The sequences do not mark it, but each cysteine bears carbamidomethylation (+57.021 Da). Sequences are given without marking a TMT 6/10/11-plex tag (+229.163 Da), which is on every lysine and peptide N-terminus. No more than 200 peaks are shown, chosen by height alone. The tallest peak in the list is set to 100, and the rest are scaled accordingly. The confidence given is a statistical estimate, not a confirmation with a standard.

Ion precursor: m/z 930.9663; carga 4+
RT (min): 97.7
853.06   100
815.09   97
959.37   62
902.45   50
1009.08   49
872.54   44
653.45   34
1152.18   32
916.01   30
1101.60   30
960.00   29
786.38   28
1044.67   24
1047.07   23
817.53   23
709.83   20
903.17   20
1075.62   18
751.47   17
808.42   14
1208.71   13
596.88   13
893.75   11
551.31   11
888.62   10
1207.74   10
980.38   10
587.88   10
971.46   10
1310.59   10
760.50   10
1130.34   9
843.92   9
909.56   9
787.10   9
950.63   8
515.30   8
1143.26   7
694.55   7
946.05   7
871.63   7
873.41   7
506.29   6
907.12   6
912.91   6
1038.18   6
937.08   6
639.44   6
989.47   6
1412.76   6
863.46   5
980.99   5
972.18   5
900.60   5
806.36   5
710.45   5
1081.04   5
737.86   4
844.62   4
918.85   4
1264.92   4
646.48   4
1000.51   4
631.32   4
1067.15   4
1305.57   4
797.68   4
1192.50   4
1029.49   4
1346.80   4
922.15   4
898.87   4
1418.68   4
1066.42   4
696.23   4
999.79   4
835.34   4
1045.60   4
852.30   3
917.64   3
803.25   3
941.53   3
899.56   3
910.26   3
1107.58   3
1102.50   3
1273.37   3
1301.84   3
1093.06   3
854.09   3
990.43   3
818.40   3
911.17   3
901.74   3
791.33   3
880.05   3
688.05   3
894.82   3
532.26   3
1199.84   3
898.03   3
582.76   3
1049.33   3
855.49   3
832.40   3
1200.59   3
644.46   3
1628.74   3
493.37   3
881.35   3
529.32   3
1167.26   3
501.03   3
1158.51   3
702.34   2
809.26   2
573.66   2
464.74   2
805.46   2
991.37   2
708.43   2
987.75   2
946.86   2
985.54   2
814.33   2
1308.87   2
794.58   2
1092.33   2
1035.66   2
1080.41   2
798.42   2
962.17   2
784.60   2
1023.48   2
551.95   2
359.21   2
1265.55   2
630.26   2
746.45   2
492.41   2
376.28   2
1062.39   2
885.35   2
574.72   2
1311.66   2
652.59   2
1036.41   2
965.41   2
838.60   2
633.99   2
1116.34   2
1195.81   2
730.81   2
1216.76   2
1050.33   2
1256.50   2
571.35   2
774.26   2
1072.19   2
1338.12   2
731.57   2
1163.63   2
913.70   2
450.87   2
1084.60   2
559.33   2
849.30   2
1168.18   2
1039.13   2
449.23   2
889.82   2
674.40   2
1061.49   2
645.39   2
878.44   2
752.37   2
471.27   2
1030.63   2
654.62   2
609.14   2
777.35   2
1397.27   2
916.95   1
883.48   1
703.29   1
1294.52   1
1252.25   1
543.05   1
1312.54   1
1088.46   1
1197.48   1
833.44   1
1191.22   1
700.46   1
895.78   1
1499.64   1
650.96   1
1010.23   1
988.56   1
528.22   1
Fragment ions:
* 551.31 = y7++
* 596.88 = b7++
* 631.32 = b3
* 653.45 = b8++
* 709.83 = b9++
* 760.50 = b10++
* 786.38 = y12++
* 791.33 = b4
* 815.09 = y13++
* 817.53 = b11++
* 843.92 = y22+++ or b12-H2O++
* 853.06 = b12++
* 872.54 = y14++
* 902.45 = b13++
* 916.01 = y15++
* 950.63 = y16-H2O++
* 959.37 = y16++
* 1009.08 = y17++
* 1029.49 = b6
* 1030.63 = b6 iso1
* 1044.67 = y18++
* 1047.07 = b16++
* 1075.62 = b17++
* 1101.60 = y7 or y19++
* 1152.18 = y20++
* 1192.50 = b7
* 1208.71 = y21++
* 1305.57 = b8
* 1310.59 = b22++
* 1418.68 = b9
Sequences that fit:
* QICCHTYLLTNAVSSN[+0.9840]GPSGNDTPEELRK | 0.98
Chemical formula: C151[13C]8H256N42[15N]2O54S2 | Monoisotopic mass: 3719.8289 Da | Precursor error: +1.9 ppm | Explained intensity: 55% | Bonds covered: 15 of 28 | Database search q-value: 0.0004 | Protein match: Helicase-like transcription factor (HLTF, Q14527) | Neutral mass: 3719.836 Da | Order not fixed by the main ion series: Q1-C3, H5-T6, P18-D22, T23-K29

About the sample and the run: In terms of species, the sample is from Homo sapiens. Conditions of this sample: run type: fraction series; strain: Jurkat; material: cells; health: T-cell acute lymphoblastic leukemia cell line; time: 4 hours; tmt channels: vehicle (DMSO) x3, ALV1 1 µM, ALV2 1 µM; fraction: 5. Proteins were subjected to digestion with trypsin. The measurements used Orbitrap Fusion Lumos as the mass spectrometer and CID for fragmentation. Expect fragment mass errors of up to 0.5 m/z.